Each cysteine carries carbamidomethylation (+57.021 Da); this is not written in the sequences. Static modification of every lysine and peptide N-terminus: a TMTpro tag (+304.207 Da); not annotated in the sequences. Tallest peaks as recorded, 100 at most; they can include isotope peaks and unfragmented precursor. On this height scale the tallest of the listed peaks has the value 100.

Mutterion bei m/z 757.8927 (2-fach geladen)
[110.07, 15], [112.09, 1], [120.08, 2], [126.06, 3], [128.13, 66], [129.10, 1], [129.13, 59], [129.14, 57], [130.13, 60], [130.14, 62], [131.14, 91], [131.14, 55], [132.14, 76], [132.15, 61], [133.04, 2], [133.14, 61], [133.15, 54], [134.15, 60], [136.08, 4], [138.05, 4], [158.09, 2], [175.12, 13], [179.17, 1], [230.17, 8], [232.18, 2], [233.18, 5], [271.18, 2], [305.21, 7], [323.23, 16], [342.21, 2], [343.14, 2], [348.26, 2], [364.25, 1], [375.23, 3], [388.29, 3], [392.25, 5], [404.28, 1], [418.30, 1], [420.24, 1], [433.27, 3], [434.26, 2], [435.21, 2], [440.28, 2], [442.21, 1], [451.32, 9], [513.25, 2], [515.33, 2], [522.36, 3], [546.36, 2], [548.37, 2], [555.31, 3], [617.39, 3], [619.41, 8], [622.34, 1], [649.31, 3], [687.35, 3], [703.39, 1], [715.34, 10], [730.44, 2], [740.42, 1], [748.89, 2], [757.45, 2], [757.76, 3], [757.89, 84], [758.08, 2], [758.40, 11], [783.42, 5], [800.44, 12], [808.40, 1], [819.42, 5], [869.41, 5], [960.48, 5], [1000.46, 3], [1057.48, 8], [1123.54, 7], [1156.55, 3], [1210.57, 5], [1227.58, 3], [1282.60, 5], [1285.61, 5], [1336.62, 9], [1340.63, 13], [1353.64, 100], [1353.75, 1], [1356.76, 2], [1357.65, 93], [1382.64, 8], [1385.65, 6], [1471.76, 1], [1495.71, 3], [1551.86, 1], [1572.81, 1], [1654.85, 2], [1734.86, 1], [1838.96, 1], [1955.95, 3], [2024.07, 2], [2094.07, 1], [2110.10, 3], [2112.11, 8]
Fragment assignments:
m/z 112.09: immonium R-NH3
m/z 128.13: reporter
m/z 129.13: reporter
m/z 129.14: reporter
m/z 130.13: reporter
m/z 130.14: reporter
m/z 131.14: reporter
m/z 131.14: reporter
m/z 132.14: reporter
m/z 132.15: reporter
m/z 133.04: immonium C(cam)
m/z 133.14: reporter
m/z 133.15: reporter
m/z 134.15: reporter
m/z 136.08: immonium Y
m/z 158.09: y1-NH3
m/z 175.12: y1
m/z 271.18: y2-NH3
m/z 305.21: tag ion
m/z 342.21: y3-NH3
m/z 343.14: int(PGMG)
m/z 364.25: a1
m/z 392.25: b1
m/z 442.21: int(PGMGV)
m/z 513.25: int(PGMGVA)
m/z 515.33: y5
m/z 555.31: b2
m/z 687.35: a3
m/z 703.39: y7
m/z 715.34: b3
m/z 748.89: precursor-H2O^2+
m/z 757.89: precursor^2+
m/z 783.42: y8-NH3
m/z 800.44: y8
m/z 869.41: b5
m/z 960.48: y9
m/z 1000.46: b6
m/z 1057.48: b7
m/z 1123.54: y10
m/z 1156.55: b8
m/z 1227.58: b9
Sequence: SYCPGMGVALR (99%)
Mods: only the fixed ones; Molecular formula: C59[13C]7H108N16[15N]2O18S2; Theoretical neutral mass: 1513.7706 Da; Precursor mass error: +0.2 ppm; Bonds covered: 10 of 10; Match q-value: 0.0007; Measured neutral mass: 1513.771 Da; Specificity: one end was not made by the enzyme; Residues whose order the peaks leave open: none

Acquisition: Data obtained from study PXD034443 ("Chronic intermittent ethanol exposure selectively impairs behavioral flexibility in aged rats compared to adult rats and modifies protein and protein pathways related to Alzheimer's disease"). Sample: Rattus norvegicus. Conditions of this sample: material: hippocampus; time: aged (70 weeks old at start); tmt mix: ethanol gavage and water gavage rats; fraction: 6. Digestion: trypsin. Which instrument? Q Exactive HF.